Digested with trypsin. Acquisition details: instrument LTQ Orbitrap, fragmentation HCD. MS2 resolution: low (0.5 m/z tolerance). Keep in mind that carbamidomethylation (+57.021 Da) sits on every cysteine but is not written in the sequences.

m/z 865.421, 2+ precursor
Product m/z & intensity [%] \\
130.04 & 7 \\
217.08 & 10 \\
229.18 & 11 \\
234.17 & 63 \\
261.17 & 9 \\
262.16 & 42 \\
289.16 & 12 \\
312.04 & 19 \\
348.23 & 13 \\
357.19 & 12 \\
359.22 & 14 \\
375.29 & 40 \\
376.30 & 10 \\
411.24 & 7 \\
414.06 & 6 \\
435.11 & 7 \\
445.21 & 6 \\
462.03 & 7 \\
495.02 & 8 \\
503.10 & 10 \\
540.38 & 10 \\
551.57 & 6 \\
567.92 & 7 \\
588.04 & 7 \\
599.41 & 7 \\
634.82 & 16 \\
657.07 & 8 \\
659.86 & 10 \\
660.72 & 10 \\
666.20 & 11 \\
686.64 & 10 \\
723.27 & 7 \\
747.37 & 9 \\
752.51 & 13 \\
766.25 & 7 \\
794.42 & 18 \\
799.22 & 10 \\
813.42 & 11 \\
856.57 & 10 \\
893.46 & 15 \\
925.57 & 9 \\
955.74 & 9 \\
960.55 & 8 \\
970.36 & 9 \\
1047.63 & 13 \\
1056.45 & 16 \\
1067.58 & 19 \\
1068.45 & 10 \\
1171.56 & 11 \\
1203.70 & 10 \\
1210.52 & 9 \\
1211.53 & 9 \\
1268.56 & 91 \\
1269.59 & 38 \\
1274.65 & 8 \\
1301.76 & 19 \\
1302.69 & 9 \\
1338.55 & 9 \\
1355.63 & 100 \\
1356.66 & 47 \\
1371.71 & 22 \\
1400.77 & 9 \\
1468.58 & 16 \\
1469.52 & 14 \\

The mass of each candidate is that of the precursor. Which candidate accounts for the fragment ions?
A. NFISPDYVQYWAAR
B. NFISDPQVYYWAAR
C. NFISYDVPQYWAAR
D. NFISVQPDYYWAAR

A, which is NFISPDYVQYWAAR. Matched b and y fragment ions: 13 for A, 10 for B, 10 for C and 9 for D.

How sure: near certain
Ion assignments:
mz,ion
666.20,y5
794.42,y6
893.46,y7
1056.45,y8
1171.56,y9
1268.56,y10
634.82,y10²⁺
1355.63,y11
1468.58,y12
262.16,b2
375.29,b3
462.03,b4
229.18,y2-NH3
1338.55,y11-NH3
357.19,b3-H2O
445.21,b4-NH3
1210.52,b10-NH3
234.17,a2
856.57,p-H2O²⁺
376.30,b3 isotope
1269.59,y10 isotope
1356.66,y11 isotope
1469.52,y12 isotope